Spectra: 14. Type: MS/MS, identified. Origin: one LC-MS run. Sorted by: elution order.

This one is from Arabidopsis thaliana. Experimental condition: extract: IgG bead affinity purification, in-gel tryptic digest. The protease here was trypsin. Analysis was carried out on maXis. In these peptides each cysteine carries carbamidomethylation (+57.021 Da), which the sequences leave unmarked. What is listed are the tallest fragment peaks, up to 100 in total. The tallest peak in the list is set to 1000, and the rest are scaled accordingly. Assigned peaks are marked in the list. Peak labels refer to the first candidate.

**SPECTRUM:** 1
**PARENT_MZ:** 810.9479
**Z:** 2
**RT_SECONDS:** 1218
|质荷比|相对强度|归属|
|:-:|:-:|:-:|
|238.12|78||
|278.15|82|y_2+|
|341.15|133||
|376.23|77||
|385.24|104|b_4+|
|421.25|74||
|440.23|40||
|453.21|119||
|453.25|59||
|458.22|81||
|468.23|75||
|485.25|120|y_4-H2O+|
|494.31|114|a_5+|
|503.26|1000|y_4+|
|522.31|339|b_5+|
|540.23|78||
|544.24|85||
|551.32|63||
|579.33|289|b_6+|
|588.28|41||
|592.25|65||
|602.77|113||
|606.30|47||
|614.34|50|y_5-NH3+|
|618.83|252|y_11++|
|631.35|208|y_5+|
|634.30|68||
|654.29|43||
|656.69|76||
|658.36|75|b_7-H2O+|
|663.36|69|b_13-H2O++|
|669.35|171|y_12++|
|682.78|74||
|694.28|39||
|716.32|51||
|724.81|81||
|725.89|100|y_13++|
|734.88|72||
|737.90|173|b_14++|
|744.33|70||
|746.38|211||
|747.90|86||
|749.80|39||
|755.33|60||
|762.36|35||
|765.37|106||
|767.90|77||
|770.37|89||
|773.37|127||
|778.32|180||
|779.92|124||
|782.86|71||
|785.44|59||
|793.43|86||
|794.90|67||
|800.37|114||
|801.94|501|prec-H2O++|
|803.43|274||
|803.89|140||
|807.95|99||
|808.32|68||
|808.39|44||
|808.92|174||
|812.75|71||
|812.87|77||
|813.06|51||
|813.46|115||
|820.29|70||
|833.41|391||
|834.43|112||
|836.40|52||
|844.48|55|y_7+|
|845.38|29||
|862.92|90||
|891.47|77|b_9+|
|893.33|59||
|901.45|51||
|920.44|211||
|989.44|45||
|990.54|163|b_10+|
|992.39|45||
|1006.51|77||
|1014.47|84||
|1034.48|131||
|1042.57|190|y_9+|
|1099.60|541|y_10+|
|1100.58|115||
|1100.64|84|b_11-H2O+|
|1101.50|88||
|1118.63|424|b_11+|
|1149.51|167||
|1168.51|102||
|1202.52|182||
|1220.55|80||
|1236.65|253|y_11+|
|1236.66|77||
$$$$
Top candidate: VALTHGPTNVKPQMK
Match probability: 0.99
Mass error: -0.3 ppm
Matched intensity: 45%
Residues whose order the peaks leave open: V1-A2, P7-T8, P12-Q13

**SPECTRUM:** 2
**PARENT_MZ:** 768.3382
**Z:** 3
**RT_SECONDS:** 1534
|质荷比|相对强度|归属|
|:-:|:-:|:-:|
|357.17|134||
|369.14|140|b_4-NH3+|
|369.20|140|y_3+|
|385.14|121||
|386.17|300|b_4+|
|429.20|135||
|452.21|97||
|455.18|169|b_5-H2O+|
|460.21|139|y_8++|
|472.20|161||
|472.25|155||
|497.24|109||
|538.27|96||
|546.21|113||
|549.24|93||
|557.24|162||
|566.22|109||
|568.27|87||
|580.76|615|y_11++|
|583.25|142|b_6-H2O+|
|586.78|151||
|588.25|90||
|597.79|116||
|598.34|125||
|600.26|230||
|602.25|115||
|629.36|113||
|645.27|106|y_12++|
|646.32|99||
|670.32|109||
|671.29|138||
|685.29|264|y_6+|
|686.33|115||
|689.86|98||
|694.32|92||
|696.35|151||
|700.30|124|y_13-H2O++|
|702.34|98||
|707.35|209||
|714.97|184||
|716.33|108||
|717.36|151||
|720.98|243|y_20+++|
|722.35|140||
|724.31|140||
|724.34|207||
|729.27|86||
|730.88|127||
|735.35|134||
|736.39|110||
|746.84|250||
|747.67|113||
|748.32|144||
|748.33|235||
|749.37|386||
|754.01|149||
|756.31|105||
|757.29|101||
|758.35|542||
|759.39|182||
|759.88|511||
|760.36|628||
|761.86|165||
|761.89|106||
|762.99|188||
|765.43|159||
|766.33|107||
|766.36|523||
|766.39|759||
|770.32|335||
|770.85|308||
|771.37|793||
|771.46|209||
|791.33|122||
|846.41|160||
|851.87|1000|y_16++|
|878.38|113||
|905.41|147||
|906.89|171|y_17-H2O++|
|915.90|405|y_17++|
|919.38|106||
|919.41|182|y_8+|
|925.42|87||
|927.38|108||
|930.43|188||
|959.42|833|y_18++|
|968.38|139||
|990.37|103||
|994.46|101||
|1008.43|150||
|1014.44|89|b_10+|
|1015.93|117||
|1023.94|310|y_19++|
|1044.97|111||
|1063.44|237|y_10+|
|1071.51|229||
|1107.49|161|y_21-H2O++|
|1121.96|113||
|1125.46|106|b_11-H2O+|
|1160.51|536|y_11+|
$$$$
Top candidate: AANESQGDLQEPGSFSNSDHGR
Match probability: 0.90
Mass error: +3.5 ppm
Matched intensity: 31%
Residues whose order the peaks leave open: G7-Q10, G13-S14, F15-S16, N17-D19, H20-R22

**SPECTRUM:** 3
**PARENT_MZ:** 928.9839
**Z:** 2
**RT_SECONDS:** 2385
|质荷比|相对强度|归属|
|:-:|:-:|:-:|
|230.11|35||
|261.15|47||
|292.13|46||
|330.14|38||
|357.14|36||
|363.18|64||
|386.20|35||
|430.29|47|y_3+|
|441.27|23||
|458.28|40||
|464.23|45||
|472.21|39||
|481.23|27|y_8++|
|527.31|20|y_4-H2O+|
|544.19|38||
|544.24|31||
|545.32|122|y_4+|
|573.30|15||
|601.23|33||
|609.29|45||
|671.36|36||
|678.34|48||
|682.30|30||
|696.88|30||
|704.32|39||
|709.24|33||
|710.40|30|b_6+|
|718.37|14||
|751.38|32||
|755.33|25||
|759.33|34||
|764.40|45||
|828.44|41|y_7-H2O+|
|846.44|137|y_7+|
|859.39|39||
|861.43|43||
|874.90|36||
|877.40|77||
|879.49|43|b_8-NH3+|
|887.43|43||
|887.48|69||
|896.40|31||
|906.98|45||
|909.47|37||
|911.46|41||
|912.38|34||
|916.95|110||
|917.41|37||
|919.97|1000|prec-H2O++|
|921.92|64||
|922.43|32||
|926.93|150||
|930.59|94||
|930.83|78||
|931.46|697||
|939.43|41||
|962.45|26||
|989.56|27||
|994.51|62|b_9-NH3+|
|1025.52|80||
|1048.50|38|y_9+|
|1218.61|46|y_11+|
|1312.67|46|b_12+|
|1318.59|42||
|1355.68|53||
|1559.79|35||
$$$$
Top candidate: QLLHFAVSDVSDDVRR
Match probability: 0.85
Mass error: -0.4 ppm
Matched intensity: 35%
Residues whose order the peaks leave open: Q1-F5, V10-D12, V14-R16

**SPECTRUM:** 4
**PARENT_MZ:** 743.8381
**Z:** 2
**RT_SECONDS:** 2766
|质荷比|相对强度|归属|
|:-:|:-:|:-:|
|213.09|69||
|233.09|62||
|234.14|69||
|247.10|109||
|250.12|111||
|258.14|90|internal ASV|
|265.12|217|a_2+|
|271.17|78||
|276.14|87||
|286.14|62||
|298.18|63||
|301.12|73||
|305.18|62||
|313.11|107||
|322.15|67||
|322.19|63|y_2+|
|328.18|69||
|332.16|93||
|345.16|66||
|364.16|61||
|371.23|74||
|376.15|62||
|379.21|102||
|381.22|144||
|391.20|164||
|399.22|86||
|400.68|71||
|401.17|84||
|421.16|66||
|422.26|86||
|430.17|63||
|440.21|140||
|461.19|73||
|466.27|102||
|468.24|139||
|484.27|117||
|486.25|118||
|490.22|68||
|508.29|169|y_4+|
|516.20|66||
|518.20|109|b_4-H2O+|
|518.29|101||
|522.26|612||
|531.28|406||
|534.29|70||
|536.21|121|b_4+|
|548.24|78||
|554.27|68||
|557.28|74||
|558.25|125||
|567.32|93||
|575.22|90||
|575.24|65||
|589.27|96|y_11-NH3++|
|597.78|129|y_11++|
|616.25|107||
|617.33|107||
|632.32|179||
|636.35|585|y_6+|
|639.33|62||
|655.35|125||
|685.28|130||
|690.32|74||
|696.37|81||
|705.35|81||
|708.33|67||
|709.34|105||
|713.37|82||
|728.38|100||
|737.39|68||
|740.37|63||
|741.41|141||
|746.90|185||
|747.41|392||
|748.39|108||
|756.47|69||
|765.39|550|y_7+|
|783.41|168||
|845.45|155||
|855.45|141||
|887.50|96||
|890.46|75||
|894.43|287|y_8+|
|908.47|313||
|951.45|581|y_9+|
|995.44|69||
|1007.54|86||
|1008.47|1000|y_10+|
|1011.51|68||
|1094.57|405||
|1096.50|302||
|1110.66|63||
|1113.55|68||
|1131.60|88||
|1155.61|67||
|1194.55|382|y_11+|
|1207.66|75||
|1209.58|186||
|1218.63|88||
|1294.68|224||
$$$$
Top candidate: EYWGGEEGASVFR
Match probability: 0.90
Mass error: +6.2 ppm
Matched intensity: 31%
Residues whose order the peaks leave open: E1-Y2, G8-A9, S10-V11, F12-R13

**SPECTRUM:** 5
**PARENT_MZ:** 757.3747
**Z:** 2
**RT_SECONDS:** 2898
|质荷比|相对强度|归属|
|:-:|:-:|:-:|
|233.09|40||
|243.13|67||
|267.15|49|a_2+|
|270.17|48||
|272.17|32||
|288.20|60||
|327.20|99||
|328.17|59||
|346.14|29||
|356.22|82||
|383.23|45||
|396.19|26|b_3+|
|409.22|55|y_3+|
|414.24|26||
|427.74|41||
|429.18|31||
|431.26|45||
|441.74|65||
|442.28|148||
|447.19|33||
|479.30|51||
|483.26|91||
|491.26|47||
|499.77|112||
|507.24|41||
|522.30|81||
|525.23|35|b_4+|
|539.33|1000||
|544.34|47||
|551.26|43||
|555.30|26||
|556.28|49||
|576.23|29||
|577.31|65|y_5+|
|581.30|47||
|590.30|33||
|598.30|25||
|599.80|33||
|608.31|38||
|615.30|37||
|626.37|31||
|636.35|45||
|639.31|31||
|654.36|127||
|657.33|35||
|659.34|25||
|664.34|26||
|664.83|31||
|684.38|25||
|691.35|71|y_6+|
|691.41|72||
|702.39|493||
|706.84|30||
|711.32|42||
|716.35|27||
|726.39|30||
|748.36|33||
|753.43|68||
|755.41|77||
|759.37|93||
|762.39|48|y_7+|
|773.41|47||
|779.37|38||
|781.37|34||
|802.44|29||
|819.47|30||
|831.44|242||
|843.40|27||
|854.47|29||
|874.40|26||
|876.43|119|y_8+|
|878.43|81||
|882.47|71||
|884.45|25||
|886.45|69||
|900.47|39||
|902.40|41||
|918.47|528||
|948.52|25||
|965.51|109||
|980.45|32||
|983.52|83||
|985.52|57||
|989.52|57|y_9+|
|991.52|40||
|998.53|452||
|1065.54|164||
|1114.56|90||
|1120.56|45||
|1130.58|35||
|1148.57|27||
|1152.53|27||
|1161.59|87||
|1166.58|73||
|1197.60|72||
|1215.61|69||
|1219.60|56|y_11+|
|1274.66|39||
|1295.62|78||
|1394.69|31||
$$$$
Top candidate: FFTEINANPAFSR
Match probability: 0.90
Mass error: -0.8 ppm
Matched intensity: 8%
Residues whose order the peaks leave open: P9-A10, F11-R13

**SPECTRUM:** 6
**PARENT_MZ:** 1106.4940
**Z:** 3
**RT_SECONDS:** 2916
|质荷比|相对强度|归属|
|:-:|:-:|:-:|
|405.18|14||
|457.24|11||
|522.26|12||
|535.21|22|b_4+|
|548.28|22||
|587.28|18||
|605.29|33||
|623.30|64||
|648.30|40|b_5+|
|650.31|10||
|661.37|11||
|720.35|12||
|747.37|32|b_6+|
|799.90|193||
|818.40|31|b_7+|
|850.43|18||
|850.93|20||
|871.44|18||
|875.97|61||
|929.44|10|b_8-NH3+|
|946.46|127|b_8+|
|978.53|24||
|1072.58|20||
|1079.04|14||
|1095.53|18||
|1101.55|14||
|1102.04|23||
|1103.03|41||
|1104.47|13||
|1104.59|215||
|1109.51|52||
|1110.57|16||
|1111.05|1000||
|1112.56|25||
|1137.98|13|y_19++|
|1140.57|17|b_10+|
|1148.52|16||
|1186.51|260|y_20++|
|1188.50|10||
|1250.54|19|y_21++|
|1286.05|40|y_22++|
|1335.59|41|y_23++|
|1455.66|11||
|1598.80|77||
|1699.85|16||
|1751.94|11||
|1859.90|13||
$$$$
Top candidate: NEYQIVAQPPPEESEEPEEKIEEDMSDR
Match probability: 0.90
Mass error: +1.1 ppm
Matched intensity: 23%
Residues whose order the peaks leave open: N1-Q4, P11-R28

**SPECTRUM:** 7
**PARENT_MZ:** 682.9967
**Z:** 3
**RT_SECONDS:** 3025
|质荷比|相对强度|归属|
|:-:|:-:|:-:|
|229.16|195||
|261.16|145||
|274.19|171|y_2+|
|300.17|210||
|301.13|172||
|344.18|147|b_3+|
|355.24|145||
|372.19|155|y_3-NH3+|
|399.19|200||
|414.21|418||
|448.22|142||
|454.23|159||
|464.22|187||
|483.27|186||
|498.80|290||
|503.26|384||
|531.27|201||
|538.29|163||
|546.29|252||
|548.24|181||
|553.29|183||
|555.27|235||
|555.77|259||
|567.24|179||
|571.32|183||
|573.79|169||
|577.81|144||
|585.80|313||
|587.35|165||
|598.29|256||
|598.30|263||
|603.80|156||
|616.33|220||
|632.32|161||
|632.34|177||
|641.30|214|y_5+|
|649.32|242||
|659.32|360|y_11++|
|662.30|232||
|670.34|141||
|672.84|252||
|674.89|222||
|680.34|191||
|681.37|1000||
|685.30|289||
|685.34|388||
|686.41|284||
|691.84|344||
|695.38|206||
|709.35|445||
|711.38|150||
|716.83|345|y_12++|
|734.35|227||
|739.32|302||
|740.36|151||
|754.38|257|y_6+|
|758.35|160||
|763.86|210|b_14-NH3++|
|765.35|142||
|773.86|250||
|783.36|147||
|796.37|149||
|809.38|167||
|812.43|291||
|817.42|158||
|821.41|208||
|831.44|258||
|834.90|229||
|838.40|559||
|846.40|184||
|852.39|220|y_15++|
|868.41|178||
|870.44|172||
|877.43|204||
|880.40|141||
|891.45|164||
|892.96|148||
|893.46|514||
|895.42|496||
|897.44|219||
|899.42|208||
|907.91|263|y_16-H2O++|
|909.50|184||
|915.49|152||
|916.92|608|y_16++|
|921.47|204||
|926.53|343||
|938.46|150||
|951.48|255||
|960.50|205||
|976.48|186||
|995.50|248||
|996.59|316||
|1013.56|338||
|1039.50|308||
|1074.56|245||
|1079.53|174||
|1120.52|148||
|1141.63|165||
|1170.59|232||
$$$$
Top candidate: TLEGTLDSFQNSIHDDVR
Match probability: 0.90
Mass error: +1.4 ppm
Matched intensity: 12%
Residues whose order the peaks leave open: T1-L2, G4-L6, S8-S12, H14-D16, V17-R18

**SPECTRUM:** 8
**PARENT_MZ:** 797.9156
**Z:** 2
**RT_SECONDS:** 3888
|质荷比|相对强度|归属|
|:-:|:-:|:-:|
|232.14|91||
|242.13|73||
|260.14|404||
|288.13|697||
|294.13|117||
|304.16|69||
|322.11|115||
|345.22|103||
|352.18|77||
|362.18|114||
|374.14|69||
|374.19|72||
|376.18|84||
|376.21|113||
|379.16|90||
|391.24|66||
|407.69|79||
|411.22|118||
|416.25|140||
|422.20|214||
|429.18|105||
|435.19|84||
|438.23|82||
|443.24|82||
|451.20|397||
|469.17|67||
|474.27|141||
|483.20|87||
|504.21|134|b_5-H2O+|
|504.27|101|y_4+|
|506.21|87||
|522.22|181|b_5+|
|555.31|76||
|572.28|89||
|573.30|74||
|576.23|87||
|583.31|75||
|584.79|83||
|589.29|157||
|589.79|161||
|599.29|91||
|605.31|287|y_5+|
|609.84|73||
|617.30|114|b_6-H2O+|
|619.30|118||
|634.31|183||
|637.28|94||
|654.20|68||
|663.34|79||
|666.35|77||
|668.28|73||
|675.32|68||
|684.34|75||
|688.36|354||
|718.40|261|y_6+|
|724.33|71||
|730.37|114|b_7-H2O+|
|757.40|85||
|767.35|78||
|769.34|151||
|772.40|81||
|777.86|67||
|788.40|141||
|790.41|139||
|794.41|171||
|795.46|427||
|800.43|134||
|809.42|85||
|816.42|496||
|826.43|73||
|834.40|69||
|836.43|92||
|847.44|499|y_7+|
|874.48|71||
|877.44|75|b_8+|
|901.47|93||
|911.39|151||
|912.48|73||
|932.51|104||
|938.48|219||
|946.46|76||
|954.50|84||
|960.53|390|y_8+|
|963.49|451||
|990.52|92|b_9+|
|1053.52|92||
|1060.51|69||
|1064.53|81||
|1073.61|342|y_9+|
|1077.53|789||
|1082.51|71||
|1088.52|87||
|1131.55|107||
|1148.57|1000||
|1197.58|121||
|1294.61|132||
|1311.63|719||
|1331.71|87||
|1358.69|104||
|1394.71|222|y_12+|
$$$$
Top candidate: SLSSM(ox)ILEITDELK
Match probability: 0.99
Mass error: -0.3 ppm
Matched intensity: 17%
Residues whose order the peaks leave open: S1-L2, S3-M5, D11-K14

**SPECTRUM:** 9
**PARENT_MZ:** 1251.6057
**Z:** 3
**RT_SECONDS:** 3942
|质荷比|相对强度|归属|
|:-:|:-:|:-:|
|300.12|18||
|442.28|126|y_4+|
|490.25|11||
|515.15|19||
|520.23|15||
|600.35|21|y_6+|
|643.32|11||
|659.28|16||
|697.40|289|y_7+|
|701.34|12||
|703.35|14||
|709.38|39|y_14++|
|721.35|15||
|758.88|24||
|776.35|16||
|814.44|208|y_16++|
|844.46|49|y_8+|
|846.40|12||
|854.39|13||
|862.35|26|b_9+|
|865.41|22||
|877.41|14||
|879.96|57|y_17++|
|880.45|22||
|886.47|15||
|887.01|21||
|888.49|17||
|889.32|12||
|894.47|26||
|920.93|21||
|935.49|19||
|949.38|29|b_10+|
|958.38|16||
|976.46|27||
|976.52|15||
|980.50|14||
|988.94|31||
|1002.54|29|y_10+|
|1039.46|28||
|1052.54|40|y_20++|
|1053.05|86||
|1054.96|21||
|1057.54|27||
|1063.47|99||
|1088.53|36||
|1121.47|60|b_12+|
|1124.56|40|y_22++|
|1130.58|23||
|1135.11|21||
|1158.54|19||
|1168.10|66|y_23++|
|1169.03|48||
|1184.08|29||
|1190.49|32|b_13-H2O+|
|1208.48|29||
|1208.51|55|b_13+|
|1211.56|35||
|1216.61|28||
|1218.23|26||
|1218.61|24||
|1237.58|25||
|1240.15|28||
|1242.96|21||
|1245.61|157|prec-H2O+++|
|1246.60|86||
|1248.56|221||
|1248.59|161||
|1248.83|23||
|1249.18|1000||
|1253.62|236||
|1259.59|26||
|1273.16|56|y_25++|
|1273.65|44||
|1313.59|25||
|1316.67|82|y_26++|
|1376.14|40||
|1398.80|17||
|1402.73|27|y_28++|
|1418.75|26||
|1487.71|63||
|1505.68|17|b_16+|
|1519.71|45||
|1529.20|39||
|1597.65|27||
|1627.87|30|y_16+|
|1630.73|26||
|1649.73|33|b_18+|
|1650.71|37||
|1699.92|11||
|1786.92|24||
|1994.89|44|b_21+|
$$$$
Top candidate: ISSSNDGSNSTASPISGSPTFMPISINTGTFPGTPAVR
Match probability: 0.90
Mass error: -1.2 ppm
Matched intensity: 33%
Residues whose order the peaks leave open: I1-N9, T11-A12, P14-I15, G17-S18, P19-F21, P23-I24, S25-T28, G29-T30, G33-T34, P35-R38

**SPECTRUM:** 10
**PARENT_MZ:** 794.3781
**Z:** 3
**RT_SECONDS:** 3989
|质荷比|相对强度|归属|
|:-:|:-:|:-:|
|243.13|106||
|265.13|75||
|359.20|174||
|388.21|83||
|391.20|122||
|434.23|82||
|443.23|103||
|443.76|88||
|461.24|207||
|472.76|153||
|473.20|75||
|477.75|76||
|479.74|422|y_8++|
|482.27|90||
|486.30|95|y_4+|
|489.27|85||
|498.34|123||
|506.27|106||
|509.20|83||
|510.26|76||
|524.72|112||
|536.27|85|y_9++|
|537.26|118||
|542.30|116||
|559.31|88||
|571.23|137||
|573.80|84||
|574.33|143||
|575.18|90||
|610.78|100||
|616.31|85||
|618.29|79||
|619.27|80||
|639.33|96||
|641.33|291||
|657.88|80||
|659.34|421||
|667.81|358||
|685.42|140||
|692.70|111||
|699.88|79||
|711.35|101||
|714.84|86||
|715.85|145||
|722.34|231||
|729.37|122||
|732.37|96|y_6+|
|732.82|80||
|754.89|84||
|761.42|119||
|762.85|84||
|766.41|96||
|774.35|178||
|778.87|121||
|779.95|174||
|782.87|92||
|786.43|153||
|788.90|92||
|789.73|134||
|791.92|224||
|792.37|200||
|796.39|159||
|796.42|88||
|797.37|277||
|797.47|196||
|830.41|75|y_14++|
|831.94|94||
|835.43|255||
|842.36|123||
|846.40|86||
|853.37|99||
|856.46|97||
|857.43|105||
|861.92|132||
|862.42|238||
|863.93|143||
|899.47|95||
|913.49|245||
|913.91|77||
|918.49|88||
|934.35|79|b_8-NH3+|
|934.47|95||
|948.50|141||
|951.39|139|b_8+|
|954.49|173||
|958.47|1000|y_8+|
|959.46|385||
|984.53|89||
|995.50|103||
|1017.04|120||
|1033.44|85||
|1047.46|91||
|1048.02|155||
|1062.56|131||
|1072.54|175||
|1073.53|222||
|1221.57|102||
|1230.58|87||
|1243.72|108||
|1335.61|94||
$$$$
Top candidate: FLQMSDDNPYVIPEMDPTLR
Match probability: 0.90
Mass error: +1.9 ppm
Matched intensity: 14%
Residues whose order the peaks leave open: F1-D6, D7-N8, P9-V11, P13-E14, M15-D16, P17-R20

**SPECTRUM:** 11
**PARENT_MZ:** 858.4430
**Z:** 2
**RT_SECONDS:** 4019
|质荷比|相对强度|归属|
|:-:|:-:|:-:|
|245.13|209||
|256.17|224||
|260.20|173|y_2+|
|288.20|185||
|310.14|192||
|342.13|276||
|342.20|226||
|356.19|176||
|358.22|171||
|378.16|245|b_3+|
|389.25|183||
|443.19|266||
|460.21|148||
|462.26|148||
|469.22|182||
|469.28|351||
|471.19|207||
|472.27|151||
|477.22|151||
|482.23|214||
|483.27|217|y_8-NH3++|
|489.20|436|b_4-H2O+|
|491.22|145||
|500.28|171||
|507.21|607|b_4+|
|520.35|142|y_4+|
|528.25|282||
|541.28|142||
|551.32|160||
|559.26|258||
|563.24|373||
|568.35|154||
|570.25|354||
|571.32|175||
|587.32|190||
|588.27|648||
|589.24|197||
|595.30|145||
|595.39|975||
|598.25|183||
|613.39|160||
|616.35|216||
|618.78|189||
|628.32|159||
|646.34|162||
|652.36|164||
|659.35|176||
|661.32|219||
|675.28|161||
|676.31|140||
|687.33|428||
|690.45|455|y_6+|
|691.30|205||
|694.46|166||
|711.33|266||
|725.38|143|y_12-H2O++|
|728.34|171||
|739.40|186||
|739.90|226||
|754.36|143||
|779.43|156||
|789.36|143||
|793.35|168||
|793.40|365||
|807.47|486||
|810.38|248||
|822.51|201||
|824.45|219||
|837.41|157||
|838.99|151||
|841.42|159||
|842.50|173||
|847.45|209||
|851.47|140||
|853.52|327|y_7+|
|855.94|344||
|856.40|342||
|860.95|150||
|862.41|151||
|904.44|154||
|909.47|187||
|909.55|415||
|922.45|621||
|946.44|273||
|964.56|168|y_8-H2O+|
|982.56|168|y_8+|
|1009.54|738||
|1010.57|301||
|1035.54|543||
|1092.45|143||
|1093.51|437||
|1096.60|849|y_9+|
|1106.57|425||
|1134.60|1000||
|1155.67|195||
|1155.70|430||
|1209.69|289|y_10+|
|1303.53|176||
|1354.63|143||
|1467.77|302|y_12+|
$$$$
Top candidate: TFEEINEYGILFLK
Match probability: 0.90
Mass error: -6.0 ppm
Matched intensity: 17%
Residues whose order the peaks leave open: T1-F2, G9-I10, L11-F12, L13-K14

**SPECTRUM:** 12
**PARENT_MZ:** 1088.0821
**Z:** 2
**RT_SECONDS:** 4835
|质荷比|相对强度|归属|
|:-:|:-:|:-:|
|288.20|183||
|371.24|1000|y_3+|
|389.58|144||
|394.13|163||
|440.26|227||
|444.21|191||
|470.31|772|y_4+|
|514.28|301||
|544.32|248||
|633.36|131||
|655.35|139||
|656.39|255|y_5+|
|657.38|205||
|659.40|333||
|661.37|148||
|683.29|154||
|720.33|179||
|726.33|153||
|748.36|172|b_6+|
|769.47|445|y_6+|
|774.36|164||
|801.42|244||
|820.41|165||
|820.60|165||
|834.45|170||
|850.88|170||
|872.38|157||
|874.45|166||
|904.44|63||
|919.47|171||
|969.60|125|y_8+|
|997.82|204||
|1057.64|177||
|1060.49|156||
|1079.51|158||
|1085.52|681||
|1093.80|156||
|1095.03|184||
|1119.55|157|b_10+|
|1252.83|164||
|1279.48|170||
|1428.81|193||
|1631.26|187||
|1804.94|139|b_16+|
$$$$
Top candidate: IVFSDWASNVSSILWVPVR
Match probability: 0.90
Mass error: -1.3 ppm
Matched intensity: 31%
Residues whose order the peaks leave open: I1-W6, A7-V10, S12-I13, P17-R19

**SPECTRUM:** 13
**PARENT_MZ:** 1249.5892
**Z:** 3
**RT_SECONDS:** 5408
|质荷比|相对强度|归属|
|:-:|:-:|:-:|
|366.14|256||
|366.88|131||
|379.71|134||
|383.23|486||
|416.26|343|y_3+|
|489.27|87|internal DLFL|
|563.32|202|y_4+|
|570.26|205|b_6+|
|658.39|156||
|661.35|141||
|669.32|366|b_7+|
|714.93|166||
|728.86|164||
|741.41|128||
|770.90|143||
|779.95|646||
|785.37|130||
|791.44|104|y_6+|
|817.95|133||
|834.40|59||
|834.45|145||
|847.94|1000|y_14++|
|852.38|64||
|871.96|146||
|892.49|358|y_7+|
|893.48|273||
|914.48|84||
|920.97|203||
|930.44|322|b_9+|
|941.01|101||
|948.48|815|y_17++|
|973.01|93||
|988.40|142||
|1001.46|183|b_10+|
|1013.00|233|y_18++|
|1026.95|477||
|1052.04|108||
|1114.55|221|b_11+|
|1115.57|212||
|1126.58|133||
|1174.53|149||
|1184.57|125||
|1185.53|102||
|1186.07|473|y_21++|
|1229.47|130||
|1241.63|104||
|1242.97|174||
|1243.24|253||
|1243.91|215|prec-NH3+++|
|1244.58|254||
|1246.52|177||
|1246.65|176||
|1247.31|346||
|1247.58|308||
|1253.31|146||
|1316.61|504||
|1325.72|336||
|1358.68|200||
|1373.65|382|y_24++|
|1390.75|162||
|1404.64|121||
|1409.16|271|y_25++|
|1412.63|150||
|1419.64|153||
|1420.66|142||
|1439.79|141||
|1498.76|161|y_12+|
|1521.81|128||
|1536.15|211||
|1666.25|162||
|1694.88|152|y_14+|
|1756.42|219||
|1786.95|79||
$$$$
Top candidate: TDPQGAVNFALMMSQMEGGSPVDYNTITDLFLQR
Match probability: 0.90
Mass error: +0.8 ppm
Matched intensity: 37%
Residues whose order the peaks leave open: T1-A6, N8-F9, S14-M16, G18-S20, P21-V22, D23-I27, D29-L30, L32-R34

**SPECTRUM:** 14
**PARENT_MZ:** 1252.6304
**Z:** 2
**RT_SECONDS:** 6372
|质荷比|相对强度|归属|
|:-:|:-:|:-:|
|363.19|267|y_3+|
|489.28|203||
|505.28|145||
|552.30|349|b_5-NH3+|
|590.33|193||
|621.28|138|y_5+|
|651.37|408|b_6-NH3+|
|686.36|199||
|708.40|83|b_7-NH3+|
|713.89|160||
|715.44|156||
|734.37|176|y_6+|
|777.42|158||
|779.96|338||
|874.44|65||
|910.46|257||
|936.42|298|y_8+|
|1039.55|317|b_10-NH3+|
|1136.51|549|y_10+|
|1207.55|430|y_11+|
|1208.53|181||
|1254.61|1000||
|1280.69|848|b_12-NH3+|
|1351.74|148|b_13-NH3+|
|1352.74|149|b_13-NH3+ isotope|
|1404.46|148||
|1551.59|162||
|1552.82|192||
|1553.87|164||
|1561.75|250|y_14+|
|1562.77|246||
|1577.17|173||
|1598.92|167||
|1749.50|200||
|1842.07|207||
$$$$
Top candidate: QLVDIVGSMLQIAEADSLEESTR
Match probability: 0.90
Mass error: -0.5 ppm
Matched intensity: 48%
Residues whose order the peaks leave open: Q1-M9, L10-I12, E14-A15, D16-S17, S21-R23